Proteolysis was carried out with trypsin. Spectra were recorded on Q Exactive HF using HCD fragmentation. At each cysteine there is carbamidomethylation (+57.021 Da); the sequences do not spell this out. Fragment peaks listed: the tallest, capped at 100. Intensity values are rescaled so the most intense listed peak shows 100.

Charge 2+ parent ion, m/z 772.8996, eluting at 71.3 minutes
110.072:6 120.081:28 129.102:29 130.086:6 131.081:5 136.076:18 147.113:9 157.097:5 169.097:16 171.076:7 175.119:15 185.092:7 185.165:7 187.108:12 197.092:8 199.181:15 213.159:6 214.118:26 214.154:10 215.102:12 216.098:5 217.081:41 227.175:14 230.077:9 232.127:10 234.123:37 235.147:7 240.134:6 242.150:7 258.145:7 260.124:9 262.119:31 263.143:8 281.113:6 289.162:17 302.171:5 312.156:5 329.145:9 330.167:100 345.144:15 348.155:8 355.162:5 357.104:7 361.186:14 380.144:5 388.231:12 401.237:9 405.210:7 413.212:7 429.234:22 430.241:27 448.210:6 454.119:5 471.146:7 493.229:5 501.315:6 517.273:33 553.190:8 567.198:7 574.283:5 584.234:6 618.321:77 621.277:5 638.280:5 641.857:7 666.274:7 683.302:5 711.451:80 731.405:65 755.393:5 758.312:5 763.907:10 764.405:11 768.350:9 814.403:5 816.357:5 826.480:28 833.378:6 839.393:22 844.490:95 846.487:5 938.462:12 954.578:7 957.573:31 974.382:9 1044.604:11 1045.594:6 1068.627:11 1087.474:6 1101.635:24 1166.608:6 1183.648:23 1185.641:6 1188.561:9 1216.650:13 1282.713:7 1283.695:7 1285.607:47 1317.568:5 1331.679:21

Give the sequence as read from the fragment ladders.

Neutral precursor mass: 1543.785 Da, from m/z 772.8996 at charge 2+.

Series: y; read from: C-terminus; start: water plus a proton (19.018):
y1 175.119: +156.101 = R
y ion 430.241: +255.122 = a gap, not read here
y ion 517.273: +87.032 = S
y ion 618.321: +101.048 = T
y ion 731.405: +113.084 = L/I
y ion 844.490: +113.085 = L/I
y ion 957.573: +113.083 = L/I
y ion 1044.604: +87.031 = S
y ion 1101.635: +57.031 = G
y ion 1216.650: +115.015 = D
y ion 1331.679: +115.029 = D
Step from the final y ion to the whole peptide (MH+): 213.11 = a gap that fits G + R, or N + V (order open)

b series, N-terminal residue first, counted from a proton (1.007):
b2 214.118: +213.111 = a gap that fits G + R, or N + V (order open)
b3 329.145: +115.027 = D

Sequence with mass gaps: <gap 213.111>DDGSLLLTS<gap 255.122>R. Each L may be isoleucine.

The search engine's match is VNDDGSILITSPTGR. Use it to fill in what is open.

- VN: calculated 213.111, observed 213.111
- PTG: calculated 255.122, observed 255.122
Calculated mass 1543.784 Da; observed 1543.785 Da.

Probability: 99%
Peak assignments: 175.119 [y1] | 197.092 [b2-NH3] | 214.118 [b2] | 240.134 [int GSI-H2O] | 258.145 [int GSI] | 302.171 [int ITS] | 329.145 [b3] | 413.212 [y4-NH3] | 430.241 [y4] | 517.273 [y5] | 618.321 [y6] | 683.302 [b7-H2O] | 731.405 [y7] | 826.480 [y8-H2O] | 844.490 [y8] | 957.573 [y9] | 1044.604 [y10] | 1101.635 [y11] | 1216.650 [y12] | 1331.679 [y13]